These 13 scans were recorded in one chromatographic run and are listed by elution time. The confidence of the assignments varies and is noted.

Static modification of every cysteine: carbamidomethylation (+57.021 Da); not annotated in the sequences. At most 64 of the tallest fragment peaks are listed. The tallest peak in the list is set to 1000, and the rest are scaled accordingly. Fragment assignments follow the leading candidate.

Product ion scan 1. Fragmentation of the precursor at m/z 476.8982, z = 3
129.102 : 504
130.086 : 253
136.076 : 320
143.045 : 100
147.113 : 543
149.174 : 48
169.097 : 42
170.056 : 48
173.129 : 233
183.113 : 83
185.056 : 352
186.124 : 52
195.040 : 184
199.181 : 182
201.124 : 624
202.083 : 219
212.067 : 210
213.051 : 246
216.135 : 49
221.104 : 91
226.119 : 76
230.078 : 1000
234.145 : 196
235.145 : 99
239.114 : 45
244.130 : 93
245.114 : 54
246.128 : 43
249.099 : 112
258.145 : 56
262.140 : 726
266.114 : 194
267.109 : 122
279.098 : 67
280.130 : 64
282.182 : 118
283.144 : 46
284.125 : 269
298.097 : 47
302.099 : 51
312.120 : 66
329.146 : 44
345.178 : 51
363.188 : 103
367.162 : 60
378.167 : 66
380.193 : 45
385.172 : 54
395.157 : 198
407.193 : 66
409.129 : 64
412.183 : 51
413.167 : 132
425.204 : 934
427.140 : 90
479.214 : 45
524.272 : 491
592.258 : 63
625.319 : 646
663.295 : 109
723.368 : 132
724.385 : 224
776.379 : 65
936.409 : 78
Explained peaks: 147.11 [y1], 234.15 [y2], 363.19 [y3], 592.26 [y5], 663.30 [y6], 776.38 [y7], 936.41 [y8], 129.10 [y1-H2O], 130.09 [y1-NH3], 216.14 [y2-H2O], 345.18 [y3-H2O], 199.18 [a2]
Peptide call: LIEHCIADNESK (90%)
Explained intensity: 19% | Order taken from the database: L1-H4, D8-N9
Probably mixed in: DNVTVYDK/2 at m/z 477.23, with 230.08 [b2], 262.14 [y2], 329.15 [b3], 425.20 [y3], 524.27 [y4], 625.32 [y5], 724.39 [y6]

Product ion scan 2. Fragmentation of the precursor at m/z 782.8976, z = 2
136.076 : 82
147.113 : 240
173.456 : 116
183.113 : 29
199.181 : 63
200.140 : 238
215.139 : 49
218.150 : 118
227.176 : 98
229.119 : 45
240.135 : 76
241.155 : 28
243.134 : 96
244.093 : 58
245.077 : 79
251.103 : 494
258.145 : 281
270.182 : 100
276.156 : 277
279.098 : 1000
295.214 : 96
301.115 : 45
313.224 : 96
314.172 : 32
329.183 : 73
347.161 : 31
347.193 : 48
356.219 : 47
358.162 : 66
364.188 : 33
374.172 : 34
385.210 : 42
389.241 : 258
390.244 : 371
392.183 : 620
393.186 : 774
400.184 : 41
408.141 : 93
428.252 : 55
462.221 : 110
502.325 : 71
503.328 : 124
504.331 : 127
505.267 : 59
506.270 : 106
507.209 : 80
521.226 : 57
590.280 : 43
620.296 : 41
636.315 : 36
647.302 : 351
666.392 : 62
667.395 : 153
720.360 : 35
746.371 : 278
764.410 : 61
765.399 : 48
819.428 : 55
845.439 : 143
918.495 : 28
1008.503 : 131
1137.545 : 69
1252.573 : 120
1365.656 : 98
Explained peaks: 147.11 [y1], 218.15 [y2], 347.19 [y3], 462.22 [y4], 590.28 [y5], 647.30 [y6], 746.37 [y7], 845.44 [y8], 1008.50 [y9], 1137.55 [y10], 1252.57 [y11], 1365.66 [y12], 200.14 [b2], 313.22 [b3], 428.25 [b4], 720.36 [b6], 819.43 [b7], 918.50 [b8], 329.18 [y3-H2O], 183.11 [b2-NH3], 295.21 [b3-H2O], 301.12 [internal GQD], 358.16 [internal LDE], 374.17 [internal EYV-H2O], 392.18 [internal EYV], 400.18 [internal VGQD], 408.14 [internal DEY], 507.21 [internal DEYV], 521.23 [internal LDEY], 136.08 [imm(Y)]
Peptide call: AKLDEYVVGQDEAK (99%)
Explained intensity: 40% | Order taken from the database: A1-K2

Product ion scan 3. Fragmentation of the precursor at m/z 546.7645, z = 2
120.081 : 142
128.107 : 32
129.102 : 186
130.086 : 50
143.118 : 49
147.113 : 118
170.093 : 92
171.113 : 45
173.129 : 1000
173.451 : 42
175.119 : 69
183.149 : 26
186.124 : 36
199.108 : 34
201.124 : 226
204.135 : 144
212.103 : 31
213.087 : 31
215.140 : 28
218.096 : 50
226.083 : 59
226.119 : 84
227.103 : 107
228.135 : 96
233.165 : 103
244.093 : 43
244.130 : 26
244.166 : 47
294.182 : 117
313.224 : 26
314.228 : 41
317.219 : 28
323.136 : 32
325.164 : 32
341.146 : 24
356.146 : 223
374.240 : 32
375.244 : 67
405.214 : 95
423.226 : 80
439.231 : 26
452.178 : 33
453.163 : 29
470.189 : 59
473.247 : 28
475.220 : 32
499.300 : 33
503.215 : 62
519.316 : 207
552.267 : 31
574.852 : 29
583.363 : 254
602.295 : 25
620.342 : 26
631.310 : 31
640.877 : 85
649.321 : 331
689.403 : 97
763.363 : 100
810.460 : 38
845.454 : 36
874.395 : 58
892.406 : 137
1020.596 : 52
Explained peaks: 147.11 [y1], 294.18 [y2], 423.23 [y3], 552.27 [y4], 649.32 [y5], 325.16 [y5++], 763.36 [y6], 892.41 [y7], 201.12 [b2], 129.10 [y1-H2O], 130.09 [y1-NH3], 405.21 [y3-H2O], 631.31 [y5-H2O], 874.40 [y7-H2O], 173.13 [a2], 199.11 [internal PE-CO], 212.10 [internal NP], 226.08 [internal EN-H2O], 227.10 [internal PE], 244.09 [internal EN], 323.14 [internal ENP-H2O], 341.15 [internal ENP], 356.15 [internal PEE], 470.19 [internal ENPE], 503.22 [internal PEEF], 120.08 [imm(F)]
Peptide call: SLENPEEFK (99%)
Explained intensity: 61% | Order taken from the database: S1-L2

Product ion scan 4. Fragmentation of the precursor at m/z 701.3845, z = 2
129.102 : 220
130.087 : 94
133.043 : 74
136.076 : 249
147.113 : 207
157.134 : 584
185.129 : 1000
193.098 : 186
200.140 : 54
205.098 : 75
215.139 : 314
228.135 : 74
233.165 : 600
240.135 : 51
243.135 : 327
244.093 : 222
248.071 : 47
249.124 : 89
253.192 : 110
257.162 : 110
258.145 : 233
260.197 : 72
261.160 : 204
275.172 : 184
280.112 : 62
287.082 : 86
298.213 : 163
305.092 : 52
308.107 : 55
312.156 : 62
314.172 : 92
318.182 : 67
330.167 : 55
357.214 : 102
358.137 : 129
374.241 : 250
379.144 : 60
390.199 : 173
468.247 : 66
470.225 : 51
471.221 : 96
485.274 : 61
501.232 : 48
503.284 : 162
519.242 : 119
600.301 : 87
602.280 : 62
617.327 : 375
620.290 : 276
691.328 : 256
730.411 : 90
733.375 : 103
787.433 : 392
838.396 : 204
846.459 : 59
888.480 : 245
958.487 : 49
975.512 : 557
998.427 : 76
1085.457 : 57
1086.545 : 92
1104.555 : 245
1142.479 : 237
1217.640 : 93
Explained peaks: 147.11 [y1], 260.20 [y2], 374.24 [y3], 503.28 [y4], 617.33 [y5], 730.41 [y6], 787.43 [y7], 888.48 [y8], 975.51 [y9], 1104.56 [y10], 1217.64 [y11], 185.13 [b2], 298.21 [b3], 129.10 [y1-H2O], 130.09 [y1-NH3], 357.21 [y3-NH3], 485.27 [y4-H2O], 600.30 [y5-NH3], 958.49 [y9-NH3], 1086.55 [y10-H2O], 157.13 [a2], 200.14 [internal IN-CO], 215.14 [internal LE-CO], 228.14 [internal IN], 243.14 [internal LE], 244.09 [internal NE], 312.16 [internal LES-H2O], 314.17 [internal ALE], 330.17 [internal LES], 358.14 [internal NEN], 471.22 [internal INEN]
Peptide call: LALESTGINENLK (99%)
Explained intensity: 60% | Order taken from the database: L1-A2

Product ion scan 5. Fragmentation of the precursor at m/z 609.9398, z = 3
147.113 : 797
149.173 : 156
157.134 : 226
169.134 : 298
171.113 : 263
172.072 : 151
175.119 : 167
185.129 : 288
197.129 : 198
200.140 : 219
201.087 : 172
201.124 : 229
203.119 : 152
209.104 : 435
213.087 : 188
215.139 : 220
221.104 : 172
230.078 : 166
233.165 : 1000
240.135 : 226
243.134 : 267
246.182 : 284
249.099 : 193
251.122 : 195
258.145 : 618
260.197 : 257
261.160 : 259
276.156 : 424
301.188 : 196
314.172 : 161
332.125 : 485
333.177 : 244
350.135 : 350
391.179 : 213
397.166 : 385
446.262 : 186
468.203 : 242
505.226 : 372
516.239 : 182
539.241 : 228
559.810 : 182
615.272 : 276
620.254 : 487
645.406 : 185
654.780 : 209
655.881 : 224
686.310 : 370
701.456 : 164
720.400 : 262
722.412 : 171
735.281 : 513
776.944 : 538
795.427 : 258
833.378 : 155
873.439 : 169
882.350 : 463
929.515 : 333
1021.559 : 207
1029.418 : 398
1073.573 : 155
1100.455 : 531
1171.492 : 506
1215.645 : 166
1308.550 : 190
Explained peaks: 147.11 [y1], 276.16 [y2], 391.18 [y3], 505.23 [y4], 620.25 [y5], 735.28 [y6], 882.35 [y7], 1029.42 [y8], 1100.46 [y9], 1171.49 [y10], 1308.55 [y11], 654.78 [y11++], 261.16 [b2], 258.15 [y2-H2O], 233.17 [a2], 397.17 [internal MQH], 468.20 [internal MQHA]
Peptide call: IFMQHAAFFDDNDEK (99%)
Explained intensity: 41% | Order taken from the database: I1-F2, M3-Q4

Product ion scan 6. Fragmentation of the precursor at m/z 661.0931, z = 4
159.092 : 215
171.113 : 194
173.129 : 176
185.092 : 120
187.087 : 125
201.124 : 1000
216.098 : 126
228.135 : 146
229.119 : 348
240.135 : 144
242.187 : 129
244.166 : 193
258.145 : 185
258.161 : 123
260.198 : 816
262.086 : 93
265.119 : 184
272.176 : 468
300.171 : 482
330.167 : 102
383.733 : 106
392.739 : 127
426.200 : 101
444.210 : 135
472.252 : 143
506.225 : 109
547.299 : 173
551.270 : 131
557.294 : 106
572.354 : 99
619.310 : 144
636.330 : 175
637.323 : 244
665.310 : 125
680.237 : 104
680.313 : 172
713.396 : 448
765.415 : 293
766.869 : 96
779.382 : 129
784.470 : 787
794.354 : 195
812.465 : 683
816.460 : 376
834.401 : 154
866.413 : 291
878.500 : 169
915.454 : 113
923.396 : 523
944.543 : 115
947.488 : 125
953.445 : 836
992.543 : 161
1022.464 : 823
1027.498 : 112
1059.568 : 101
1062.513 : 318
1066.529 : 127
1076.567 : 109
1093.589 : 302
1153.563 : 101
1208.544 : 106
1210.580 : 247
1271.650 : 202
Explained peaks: 260.20 [y2], 944.54 [y9], 1059.57 [y10], 1271.65 [y12], 636.33 [y12++], 766.87 [y14++], 915.45 [y17++], 713.40 [b7], 812.47 [b8], 242.19 [y2-H2O], 244.17 [a3], 784.47 [a8], 228.14 [internal GGL]
Peptide call: GTIIRDGVPSIM[+15.9949]NPDDKGGLEEALK (90%)
Explained intensity: 26% | Order taken from the database: G1-G7, P9-I11, M12-N13, P14-D15, K17-A23, L24-K25
Probably mixed in: DITNLKFDDIK/2 at m/z 661.35, with 229.12 [b2], 330.17 [b3], 444.21 [b4], 557.29 [b5], 637.32 [y5], 765.42 [y6], 878.50 [y7], 947.49 [b8], 992.54 [y8], 1062.51 [b9], 1093.59 [y9]

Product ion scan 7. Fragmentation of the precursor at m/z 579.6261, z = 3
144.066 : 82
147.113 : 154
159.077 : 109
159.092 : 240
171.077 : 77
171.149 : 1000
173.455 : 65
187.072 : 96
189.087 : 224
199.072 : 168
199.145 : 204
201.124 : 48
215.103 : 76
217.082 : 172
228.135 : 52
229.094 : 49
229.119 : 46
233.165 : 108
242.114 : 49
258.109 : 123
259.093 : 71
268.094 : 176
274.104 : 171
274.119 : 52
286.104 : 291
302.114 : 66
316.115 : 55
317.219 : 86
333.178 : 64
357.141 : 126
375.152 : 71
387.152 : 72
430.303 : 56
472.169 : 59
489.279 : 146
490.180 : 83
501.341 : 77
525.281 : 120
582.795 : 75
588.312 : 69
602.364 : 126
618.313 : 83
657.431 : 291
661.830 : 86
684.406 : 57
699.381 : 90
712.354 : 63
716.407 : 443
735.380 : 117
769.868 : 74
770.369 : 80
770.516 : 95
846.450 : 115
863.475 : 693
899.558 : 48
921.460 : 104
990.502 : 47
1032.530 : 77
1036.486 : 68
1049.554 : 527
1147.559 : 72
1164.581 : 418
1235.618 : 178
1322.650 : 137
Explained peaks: 147.11 [y1], 333.18 [y3], 489.28 [y4], 602.36 [y5], 716.41 [y6], 863.48 [y7], 1049.55 [y8], 525.28 [y8++], 1164.58 [y9], 582.80 [y9++], 1235.62 [y10], 618.31 [y10++], 1322.65 [y11], 661.83 [y11++], 712.35 [y12++], 769.87 [y13++], 199.15 [b2], 699.38 [y6-NH3], 846.45 [y7-NH3], 1032.53 [y8-NH3], 1147.56 [y9-NH3], 171.15 [a2], 159.08 [internal SA], 171.08 [internal TS-H2O], 187.07 [internal AD], 189.09 [internal TS], 199.07 [internal DT-H2O], 215.10 [internal VD], 217.08 [internal DT], 228.14 [internal NI], 274.10 [internal SAD], 274.12 [internal DW-CO], 302.11 [internal DW], 375.15 [internal DTSA], 159.09 [imm(W)], 770.37 [y13++ 13C]
Peptide call: VVDTSADWFNIRGEK (99%)
Explained intensity: 72% | Order taken from the database: G13-E14
Probably mixed in: AGEEIGVALGIK/2 at m/z 578.83, with 258.11 [b3], 317.22 [y3], 387.15 [b4], 430.30 [y4], 501.34 [y5], 657.43 [y7], 770.52 [y8], 899.56 [y9]

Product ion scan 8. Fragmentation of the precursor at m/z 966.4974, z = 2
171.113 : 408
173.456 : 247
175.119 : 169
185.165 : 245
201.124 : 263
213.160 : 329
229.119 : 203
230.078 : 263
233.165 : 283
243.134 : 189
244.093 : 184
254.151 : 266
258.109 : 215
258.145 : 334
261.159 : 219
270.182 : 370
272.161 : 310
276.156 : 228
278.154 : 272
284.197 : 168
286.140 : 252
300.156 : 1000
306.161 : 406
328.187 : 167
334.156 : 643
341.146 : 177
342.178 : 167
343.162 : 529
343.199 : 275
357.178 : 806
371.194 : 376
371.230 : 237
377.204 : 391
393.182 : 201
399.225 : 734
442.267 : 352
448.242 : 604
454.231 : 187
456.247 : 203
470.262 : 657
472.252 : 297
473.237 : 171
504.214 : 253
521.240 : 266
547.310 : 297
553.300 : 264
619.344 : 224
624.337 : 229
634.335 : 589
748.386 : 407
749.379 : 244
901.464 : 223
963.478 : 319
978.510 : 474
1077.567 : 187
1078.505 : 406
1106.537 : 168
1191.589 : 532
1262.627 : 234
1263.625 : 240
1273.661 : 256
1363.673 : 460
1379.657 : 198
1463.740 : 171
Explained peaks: 276.16 [y2], 377.20 [y3], 448.24 [y4], 547.31 [y5], 748.39 [y7], 963.48 [y9], 1078.51 [y10], 1191.59 [y11], 1262.63 [y12], 1363.67 [y13], 300.16 [b3], 399.23 [b4], 470.26 [b5], 258.15 [y2-H2O], 473.24 [y9-H2O++], 272.16 [a3], 371.23 [a4], 442.27 [a5], 270.18 [internal VAV], 284.20 [internal IVA], 328.19 [internal DIV], 343.20 [internal AVTA], 1263.63 [y12 13C]
Peptide call: ADIVAVTAIDSQNSVATEK (99%)
Explained intensity: 43% | Order taken from the database: A1-I3, S11-Q12, N13-S14, E18-K19

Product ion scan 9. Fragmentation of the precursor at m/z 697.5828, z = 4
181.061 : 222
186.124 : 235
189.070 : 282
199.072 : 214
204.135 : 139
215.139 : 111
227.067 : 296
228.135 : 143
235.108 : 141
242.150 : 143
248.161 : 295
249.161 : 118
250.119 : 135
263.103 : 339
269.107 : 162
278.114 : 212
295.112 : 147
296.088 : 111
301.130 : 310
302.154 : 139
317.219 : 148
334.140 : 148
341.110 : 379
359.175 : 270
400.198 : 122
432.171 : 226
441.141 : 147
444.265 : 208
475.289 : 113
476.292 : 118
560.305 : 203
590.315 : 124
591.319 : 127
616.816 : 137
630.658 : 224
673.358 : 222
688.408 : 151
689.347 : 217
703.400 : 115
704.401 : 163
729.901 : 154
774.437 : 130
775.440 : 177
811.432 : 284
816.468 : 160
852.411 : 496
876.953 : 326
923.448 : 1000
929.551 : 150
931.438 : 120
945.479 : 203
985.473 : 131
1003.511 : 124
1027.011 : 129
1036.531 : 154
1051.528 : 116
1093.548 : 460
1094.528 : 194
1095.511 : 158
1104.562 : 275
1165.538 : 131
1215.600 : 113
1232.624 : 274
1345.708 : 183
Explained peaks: 248.16 [y2], 1003.51 [y8], 1104.56 [y9], 1232.62 [y10], 616.82 [y10++], 1345.71 [y11], 673.36 [y11++], 729.90 [y12++], 811.43 [y13++], 876.95 [y14++], 945.48 [y15++], 630.66 [y15+++], 1027.01 [y16++], 1215.60 [y10-NH3], 227.07 [b2-H2O], 341.11 [b3-H2O], 400.20 [internal VYH], 432.17 [internal YHM]
Peptide call: EDNYNVYHMYIIQTENRNELTK (90%)
Explained intensity: 30% | Order taken from the database: E1-V6, E15-L20, T21-K22

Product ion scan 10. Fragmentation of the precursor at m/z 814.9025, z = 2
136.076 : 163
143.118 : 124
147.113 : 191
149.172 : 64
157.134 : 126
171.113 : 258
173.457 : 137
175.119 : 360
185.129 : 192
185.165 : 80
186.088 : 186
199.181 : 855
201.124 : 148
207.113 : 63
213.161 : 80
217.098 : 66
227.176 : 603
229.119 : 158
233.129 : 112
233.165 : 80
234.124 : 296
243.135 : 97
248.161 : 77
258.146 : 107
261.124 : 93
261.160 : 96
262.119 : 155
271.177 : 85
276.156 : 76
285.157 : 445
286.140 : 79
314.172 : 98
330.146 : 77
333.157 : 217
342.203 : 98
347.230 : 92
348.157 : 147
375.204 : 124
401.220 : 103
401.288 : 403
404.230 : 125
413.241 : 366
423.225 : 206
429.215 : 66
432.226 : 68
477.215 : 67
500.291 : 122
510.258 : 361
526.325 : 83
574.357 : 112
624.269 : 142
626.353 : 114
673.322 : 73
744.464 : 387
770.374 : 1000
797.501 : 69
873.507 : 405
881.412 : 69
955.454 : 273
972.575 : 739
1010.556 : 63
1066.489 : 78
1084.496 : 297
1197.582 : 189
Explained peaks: 147.11 [y1], 276.16 [y2], 423.23 [y3], 510.26 [y4], 673.32 [y5], 770.37 [y6], 955.45 [y8], 1084.50 [y9], 1197.58 [y10], 171.11 [b2], 285.16 [b3], 432.23 [b4], 258.15 [y2-H2O], 881.41 [y7-NH3], 1066.49 [y9-H2O], 143.12 [a2], 404.23 [a4], 330.15 [internal PYS-H2O], 333.16 [internal ANF], 348.16 [internal PYS], 375.20 [internal NFL], 624.27 [internal PYSFE], 136.08 [imm(Y)]
Peptide call: VANFLEGQPYSFEK (99%)
Explained intensity: 39% | Order taken from the database: V1-A2, G7-Q8

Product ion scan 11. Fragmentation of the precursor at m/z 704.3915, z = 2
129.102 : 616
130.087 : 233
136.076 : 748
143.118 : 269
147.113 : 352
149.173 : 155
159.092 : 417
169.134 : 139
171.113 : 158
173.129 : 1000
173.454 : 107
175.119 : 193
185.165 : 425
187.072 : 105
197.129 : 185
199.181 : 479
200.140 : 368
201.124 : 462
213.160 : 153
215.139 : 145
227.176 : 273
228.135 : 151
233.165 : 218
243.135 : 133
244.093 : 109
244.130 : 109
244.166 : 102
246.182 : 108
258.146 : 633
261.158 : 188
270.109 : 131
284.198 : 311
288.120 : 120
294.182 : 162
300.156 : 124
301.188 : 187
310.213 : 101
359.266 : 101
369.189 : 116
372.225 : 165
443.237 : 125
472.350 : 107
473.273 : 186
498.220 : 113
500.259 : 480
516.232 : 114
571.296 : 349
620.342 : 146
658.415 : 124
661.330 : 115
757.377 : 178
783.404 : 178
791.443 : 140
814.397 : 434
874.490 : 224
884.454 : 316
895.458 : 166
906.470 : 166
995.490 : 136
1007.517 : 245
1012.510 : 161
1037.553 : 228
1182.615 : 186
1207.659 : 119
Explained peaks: 147.11 [y1], 246.18 [y2], 359.27 [y3], 472.35 [y4], 658.42 [y6], 874.49 [y8], 1037.55 [y9], 1207.66 [y11], 201.12 [b2], 258.15 [b3], 129.10 [y1-H2O], 130.09 [y1-NH3], 173.13 [a2], 300.16 [internal GEL], 136.08 [imm(Y)]
Peptide call: SIGLYSEGELIVK (99%)
Explained intensity: 35% | Order taken from the database: S1-I2, S6-E7, G8-E9
Probably mixed in: LLGLQTYFTAGPK/2 at m/z 704.90, with 227.18 [b2], 244.17 [y2], 284.20 [b3], 301.19 [y3], 372.23 [y4], 473.27 [y5], 620.34 [y6], 783.40 [y7], 884.45 [y8], 1012.51 [y9], 1182.62 [y11]

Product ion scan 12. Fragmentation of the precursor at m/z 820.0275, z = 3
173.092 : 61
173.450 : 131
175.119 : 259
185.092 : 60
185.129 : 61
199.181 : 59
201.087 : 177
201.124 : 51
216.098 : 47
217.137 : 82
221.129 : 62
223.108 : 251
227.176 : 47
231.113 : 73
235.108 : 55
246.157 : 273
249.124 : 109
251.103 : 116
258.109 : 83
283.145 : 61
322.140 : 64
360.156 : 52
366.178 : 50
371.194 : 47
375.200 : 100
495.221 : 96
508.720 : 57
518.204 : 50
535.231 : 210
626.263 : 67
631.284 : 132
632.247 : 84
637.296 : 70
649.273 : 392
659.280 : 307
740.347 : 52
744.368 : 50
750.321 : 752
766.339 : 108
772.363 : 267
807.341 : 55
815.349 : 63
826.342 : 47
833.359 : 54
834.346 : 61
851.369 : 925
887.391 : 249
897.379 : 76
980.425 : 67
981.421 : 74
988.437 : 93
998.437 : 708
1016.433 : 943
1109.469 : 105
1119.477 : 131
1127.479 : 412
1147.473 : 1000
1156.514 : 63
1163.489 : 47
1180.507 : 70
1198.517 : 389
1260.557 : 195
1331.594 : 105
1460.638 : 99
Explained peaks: 175.12 [y1], 246.16 [y2], 375.20 [y3], 535.23 [y4], 649.27 [y5], 750.32 [y6], 851.37 [y7], 998.44 [y8], 1127.48 [y9], 1198.52 [y10], 251.10 [b2], 322.14 [b3], 659.28 [b6], 772.36 [b7], 887.39 [b8], 1016.43 [b9], 508.72 [b9++], 1147.47 [b10], 1260.56 [b11], 1331.59 [b12], 1460.64 [b13], 518.20 [y4-NH3], 632.25 [y5-NH3], 833.36 [y7-H2O], 834.35 [y7-NH3], 980.43 [y8-H2O], 1109.47 [y9-H2O], 1180.51 [y10-H2O], 223.11 [a2], 631.28 [a6], 744.37 [a7], 988.44 [a9], 1119.48 [a10], 173.09 [internal AE-CO], 185.13 [internal IA], 201.09 [internal AE], 216.10 [internal TN], 221.13 [internal FT-CO], 231.11 [internal FT-H2O], 235.11 [internal YA], 249.12 [internal FT], 366.18 [internal HID], 495.22 [internal EHID], 981.42 [y8-H2O 13C]
Peptide call: SYAAEHIDEMIAEFTTNCEAR (50%); SYAAEHLDEMIAEFTTNCEAR (50%)

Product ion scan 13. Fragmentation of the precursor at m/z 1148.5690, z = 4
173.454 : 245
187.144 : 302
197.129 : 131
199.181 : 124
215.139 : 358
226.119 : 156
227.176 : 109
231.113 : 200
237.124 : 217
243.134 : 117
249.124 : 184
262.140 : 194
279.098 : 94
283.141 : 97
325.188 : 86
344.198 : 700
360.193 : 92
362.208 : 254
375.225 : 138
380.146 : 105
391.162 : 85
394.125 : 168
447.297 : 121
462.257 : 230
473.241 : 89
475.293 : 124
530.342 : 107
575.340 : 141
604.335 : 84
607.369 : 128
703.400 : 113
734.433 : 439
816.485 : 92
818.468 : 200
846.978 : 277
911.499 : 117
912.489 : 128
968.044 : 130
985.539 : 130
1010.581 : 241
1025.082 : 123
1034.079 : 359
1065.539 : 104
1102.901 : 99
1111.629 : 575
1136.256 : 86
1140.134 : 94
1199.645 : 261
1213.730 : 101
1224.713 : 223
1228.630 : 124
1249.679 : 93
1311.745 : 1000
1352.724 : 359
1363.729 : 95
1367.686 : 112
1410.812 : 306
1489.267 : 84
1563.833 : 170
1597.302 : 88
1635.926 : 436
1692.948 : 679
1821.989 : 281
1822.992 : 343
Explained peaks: 262.14 [y2], 375.23 [y3], 462.26 [y4], 575.34 [y5], 703.40 [y6], 816.49 [y7], 1213.73 [y10], 607.37 [y10++], 1034.08 [y18++], 1199.65 [y21++], 1489.27 [y26++], 1597.30 [y28++], 1102.90 [y29+++], 215.14 [b2], 1025.08 [y18-H2O++], 197.13 [b2-H2O], 360.19 [b3-H2O], 187.14 [a2], 380.15 [internal TYD], 391.16 [internal NEF], 394.13 [internal YDD]
Peptide call: LTYDDSTNEFVITDHDNNVTTEPATQEVLDRLQIQLSLDK (90%)
Explained intensity: 26% | Order taken from the database: L1-T2, Y3-V11, T13-D14, H15-V19, T20-E22, P23-D30, R31-Q33, D39-K40
Probably mixed in: FTLLEGPQVSITYLGFNLRK/2 at m/z 1148.64, with 249.12 [b2], 362.21 [b3], 475.29 [b4], 530.34 [y4], 604.34 [b5], 734.43 [y6], 985.54 [b9], 1010.58 [y8], 1111.63 [y9], 1224.71 [y10], 1311.75 [y11], 1410.81 [y12], 1635.93 [y14], 1692.95 [y15], 1821.99 [y16]

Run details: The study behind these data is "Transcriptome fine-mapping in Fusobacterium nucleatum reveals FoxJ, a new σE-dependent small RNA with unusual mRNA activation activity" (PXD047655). Sample: Fusobacterium nucleatum subsp. nucleatum ATCC 23726. Experimental condition: strain: ATCC 23726; material: cells; genome: NZ_CP028109.1. Digestion was done with trypsin. Setup: Orbitrap Fusion, HCD.